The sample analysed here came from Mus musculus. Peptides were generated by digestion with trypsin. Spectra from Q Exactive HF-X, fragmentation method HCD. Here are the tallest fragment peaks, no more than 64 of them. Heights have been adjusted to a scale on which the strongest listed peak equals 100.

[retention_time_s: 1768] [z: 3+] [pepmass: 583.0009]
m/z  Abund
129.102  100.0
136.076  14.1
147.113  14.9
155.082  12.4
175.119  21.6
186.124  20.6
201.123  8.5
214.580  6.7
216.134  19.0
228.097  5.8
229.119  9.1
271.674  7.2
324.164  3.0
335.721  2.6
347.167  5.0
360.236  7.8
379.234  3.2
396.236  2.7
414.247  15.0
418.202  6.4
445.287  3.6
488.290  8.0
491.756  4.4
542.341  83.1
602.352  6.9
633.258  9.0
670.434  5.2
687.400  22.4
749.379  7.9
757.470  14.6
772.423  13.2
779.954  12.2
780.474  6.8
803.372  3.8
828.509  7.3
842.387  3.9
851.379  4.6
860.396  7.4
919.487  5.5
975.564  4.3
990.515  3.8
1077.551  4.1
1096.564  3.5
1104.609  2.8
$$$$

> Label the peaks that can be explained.
y1 +K at 147.113, y4 +AAR at 445.287, y5 +P at 542.341, y5++ at 271.674, y6 +K at 670.434, y6++ at 335.721, y7 +S at 757.470, y7++ at 379.234, y8 +A at 828.509, y9 +F at 975.564, y9++ at 488.290, y10 +E at 1104.609, y11++ +V at 602.352, y13++ +GI at 687.400, y15++ +GK at 779.954, b8 at 772.423, b9 +F at 919.487, b10 +A at 990.515, b11 +S at 1077.551, y1-H2O at 129.102, b3-H2O at 228.097, internal GK at 186.124, internal VE-CO at 201.123, internal SK at 216.134, internal VE at 229.119, internal PAAR at 396.236

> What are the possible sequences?
STGKGIVEFASKPAARK (prob. 99%)